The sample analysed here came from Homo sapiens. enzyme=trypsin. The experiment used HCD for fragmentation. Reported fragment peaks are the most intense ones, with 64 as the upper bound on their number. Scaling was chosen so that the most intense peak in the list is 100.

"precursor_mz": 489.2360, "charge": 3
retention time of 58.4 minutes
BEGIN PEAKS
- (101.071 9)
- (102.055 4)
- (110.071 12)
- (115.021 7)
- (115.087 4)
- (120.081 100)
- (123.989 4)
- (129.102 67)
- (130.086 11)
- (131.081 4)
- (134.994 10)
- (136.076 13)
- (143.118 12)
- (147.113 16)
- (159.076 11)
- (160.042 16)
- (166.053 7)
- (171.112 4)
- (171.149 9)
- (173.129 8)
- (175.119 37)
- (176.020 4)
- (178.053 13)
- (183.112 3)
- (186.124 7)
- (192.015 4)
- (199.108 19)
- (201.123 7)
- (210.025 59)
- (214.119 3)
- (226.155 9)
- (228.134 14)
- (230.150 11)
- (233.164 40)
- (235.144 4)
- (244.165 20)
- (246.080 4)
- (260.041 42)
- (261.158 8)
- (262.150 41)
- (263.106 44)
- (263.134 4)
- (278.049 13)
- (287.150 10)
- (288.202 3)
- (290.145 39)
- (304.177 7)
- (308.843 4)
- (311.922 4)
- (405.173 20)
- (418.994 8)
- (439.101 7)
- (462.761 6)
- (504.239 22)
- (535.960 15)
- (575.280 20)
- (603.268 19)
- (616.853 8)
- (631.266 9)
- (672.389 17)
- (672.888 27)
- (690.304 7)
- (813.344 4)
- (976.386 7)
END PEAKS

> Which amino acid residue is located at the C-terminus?
Arginine (R).

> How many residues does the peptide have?
13 residues long.

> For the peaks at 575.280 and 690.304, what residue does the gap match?
The interval measures 115.024 and matches asparagine (N) with deamidation, residue mass 115.027.

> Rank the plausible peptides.
FLTKGDNN(deam)AVDDR 95%

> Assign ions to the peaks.
y1 +R 175.119 | y2 +D 290.145 | y3 +D 405.173 | y4 +V 504.239 | y5 +A 575.280 | y6 +N(deam) 690.304 | y9 +GDN 976.386 | y11^2 +TK 603.268 | b2 +FL 261.158 | a2 233.164 | imm F 120.081

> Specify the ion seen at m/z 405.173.
The identity of the m/z 405.173 peak is y3: the last 3 residues (DDR), charge 1+.

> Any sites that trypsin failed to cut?
Yes, 1: after K4.

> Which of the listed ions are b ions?
b2.

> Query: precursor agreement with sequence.
Referenced to the computed m/z of 489.2354, the error is +1.1 ppm.